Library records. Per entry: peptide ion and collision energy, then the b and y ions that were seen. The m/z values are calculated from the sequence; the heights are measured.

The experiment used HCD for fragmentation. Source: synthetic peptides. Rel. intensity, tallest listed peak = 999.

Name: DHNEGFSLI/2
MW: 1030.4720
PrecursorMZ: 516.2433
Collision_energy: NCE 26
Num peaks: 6
132.102 875 y1
245.186 674 y2
496.179 183 b4
700.269 435 b6
787.301 999 b7
900.385 509 b8

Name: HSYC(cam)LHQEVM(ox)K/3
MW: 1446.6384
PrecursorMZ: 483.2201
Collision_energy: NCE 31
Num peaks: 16
147.113 999 y1
225.098 530 b2
294.148 206 y2
394.192 122 y6²⁺
399.671 291 b6²⁺
463.701 155 b7²⁺
522.259 171 y4
528.222 791 b8²⁺
548.192 140 b4
577.756 322 b9²⁺
612.281 213 y9²⁺
650.318 266 y5
651.274 265 b10²⁺
655.797 347 y10²⁺
661.276 307 b5
787.377 223 y6

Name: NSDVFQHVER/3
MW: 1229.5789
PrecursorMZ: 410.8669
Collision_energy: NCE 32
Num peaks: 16
175.119 646 y1
202.082 106 b2
202.119 12 y3²⁺
270.648 419 y4²⁺
304.162 262 y2
317.109 28 b3
334.677 87 y5²⁺
403.230 495 y3
408.212 605 y6²⁺
457.746 235 y7²⁺
515.259 69 y8²⁺
540.289 999 y4
558.775 52 y9²⁺
668.347 326 y5
815.416 298 y6
914.484 16 y7

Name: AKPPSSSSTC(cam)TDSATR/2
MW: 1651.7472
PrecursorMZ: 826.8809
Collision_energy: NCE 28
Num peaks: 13
175.119 8 y1
200.139 11 b2
434.236 20 y4
678.788 25 y13²⁺
727.315 999 y14²⁺
791.362 9 y15²⁺
998.421 4 y9
1085.453 4 y10
1172.485 4 y11
1219.526 3 b12
1259.517 8 y12
1356.570 35 y13
1453.622 30 y14

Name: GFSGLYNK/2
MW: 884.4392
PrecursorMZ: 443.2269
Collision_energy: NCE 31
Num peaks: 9
147.113 315 y1
205.097 334 b2
261.156 316 y2
292.129 47 b3
341.182 39 y6²⁺
424.219 273 y3
537.303 117 y4
594.325 311 y5
681.357 999 y6

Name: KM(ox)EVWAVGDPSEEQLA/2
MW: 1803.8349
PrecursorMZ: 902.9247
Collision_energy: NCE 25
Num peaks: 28
203.139 137 y2
276.138 34 b2
331.198 106 y3
405.180 36 b3
459.231 9 b8²⁺
460.240 40 y4
504.249 270 b4
516.745 12 b9²⁺
565.271 18 b10²⁺
589.283 21 y5
673.308 69 b12²⁺
690.328 326 b5
737.830 164 b13²⁺
761.365 388 b6
773.368 529 y7
801.859 463 b14²⁺
858.401 491 b15²⁺
860.433 999 b7
888.395 44 y8
917.455 97 b8
945.416 269 y9
1032.482 551 b9
1044.484 123 y10
1115.521 88 y11
1216.567 50 b11
1301.601 50 y12
1345.609 61 b12
1474.652 40 b13